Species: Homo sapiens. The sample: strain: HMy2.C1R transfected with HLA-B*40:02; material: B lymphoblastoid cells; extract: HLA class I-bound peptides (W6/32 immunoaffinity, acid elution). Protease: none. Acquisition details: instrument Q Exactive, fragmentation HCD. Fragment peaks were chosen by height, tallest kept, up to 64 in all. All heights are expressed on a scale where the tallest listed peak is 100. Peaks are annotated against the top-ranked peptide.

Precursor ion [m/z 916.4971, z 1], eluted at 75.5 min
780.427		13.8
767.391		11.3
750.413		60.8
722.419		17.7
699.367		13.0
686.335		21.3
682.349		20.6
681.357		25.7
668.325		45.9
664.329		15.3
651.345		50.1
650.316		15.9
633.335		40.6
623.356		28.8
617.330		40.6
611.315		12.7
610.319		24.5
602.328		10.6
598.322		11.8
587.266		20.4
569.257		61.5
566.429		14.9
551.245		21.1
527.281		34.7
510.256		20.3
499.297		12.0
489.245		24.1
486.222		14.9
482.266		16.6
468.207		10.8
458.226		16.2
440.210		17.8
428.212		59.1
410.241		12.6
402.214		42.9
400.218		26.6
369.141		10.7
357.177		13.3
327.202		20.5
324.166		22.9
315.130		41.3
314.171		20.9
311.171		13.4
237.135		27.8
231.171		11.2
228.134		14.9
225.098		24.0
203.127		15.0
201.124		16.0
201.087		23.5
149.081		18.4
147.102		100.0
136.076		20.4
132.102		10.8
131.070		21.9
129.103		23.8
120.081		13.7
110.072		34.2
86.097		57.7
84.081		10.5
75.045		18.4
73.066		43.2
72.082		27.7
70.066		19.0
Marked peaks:
y1 +L: 132.102
y2 +V: 231.171
b5: 486.222
b6 +T: 587.266
b7 +V: 686.335
b4-H2O: 369.141
b5-H2O: 468.207
b6-H2O: 569.257
b7-H2O: 668.325
b8-H2O: 767.391
a5: 458.226
immonium V: 72.082
immonium L/I: 86.097
Assignment: EEAGVTVVL (95%)
Modified residues: none
Precursor mass error: -1.6 ppm
Bond coverage: 4 of 8
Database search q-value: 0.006
Protein: Transcription termination factor 1 (TTF1, Q15361)
Location: 98-106
Species: Homo sapiens
Precursor neutral mass: 915.490 Da
Order taken from the database: E1-V5